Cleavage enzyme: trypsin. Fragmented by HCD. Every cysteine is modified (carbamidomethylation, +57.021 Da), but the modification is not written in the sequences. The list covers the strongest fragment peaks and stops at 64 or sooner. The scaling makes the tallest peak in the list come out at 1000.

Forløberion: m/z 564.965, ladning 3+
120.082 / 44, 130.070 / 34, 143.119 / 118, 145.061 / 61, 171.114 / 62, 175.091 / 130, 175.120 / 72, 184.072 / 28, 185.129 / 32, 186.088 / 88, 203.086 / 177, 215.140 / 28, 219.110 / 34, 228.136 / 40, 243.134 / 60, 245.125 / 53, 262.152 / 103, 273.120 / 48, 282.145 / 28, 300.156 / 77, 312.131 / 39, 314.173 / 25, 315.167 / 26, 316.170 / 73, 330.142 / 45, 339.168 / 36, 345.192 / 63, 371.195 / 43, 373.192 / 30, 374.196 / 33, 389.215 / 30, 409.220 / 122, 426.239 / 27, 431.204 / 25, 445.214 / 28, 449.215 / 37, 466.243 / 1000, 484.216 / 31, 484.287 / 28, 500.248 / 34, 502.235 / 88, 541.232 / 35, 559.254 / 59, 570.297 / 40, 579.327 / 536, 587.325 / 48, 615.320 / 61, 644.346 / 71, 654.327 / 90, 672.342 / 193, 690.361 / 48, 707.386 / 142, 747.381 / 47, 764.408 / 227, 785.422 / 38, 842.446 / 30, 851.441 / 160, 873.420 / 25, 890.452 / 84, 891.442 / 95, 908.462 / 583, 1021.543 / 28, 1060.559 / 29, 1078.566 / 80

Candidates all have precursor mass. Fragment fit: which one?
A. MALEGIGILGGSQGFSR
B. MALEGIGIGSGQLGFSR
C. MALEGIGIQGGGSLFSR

MALEGIGIGSGQLGFSR, choice B.

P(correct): 0.99
Assignments:
Imm-F: 120.082
int GI-CO: 143.119
int GS: 145.061
int GI: 171.114
a2+: 175.091
y1+: 175.120
int AL: 185.129
int GQ: 186.088
b2+: 203.086
int LE-CO: 215.140
int GIG: 228.136
int LE: 243.134
y2-NH3+: 245.125
y2+: 262.152
int SGQ: 273.120
int LEG-H2O: 282.145
int LEG: 300.156
int ALE: 314.173
int GIGS: 315.167
b3+: 316.170
int GSGQ: 330.142
y6-H2O++: 345.192
int ALEG: 371.195
y7-NH3++: 374.196
y3+: 409.220
b4+: 445.214
y4-NH3+: 449.215
y4+: 466.243
b5+: 502.235
y5+: 579.327
y12-H2O++: 587.325
b6+: 615.320
a7+: 644.346
b7-H2O+: 654.327
b7+: 672.342
y6-NH3+: 690.361
y6+: 707.386
y7-NH3+: 747.381
y7+: 764.408
b8+: 785.422
b9+: 842.446
y8+: 851.441
y9-H2O+: 890.452
y9-NH3+: 891.442
y9+: 908.462
y10+: 1021.543
y11-H2O+: 1060.559
y11+: 1078.566